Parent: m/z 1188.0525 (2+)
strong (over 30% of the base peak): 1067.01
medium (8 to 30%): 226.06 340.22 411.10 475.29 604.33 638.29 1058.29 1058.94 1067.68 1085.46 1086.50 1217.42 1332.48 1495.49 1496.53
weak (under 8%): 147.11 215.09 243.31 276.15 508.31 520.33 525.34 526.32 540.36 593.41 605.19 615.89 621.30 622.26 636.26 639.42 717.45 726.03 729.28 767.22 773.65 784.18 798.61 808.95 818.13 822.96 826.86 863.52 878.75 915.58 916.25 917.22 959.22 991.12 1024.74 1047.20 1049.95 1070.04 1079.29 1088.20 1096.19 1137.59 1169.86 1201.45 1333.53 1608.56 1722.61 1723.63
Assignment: EIPQNANIYDEENQLEQAEK (0.99)
Error: -0.8 ppm | Share of listed intensity explained: 55% | Backbone bonds with an ion: 13 of 19 | Protein match: Cell envelope-like function transcriptional attenuator common domain protein (HMPREF0389_00987, D6GQL2) | Organism: Filifactor alocis | Measured neutral mass: 2374.090 Da | Order not fixed by the main ion series: E1-I2, Q4-A6, N13-Q14, Q17-A18
Fragment matches:
147.11 → y1
215.09 → a2
226.06 → b2-NH3
276.15 → y2
340.22 → b3
475.29 → y4
604.33 → y5
605.19 → y5 iso1
636.26 → b6-NH3
717.45 → y6
767.22 → b7
863.52 → b8-NH3
959.22 → y8
1058.29 → y18-H2O++ or y18-NH3++
1067.01 → y18++
1217.42 → y10
1332.48 → y11
1333.53 → y11 iso1
1495.49 → y12
1496.53 → y12 iso1
1608.56 → y13
1722.61 → y14

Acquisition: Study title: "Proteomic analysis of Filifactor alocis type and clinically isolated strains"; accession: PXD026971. Biological source: Filifactor alocis. The study compares the whole proteomes of a Filifactor alocis reference strain and nine clinical oral isolates by label-free quantification, in triplicate cultures per strain. Strains carrying the RTX toxin gene ftxA are compared with strains lacking it. Experimental condition: material: cells; medium: fastidious anaerobe agar; time: 3 days; extract: tryptic digest (PreOmics iST). Protease used: trypsin. Instrument used: Orbitrap Fusion. Fragmentation used: HCD. Fragment m/z values are accurate only to about 0.5.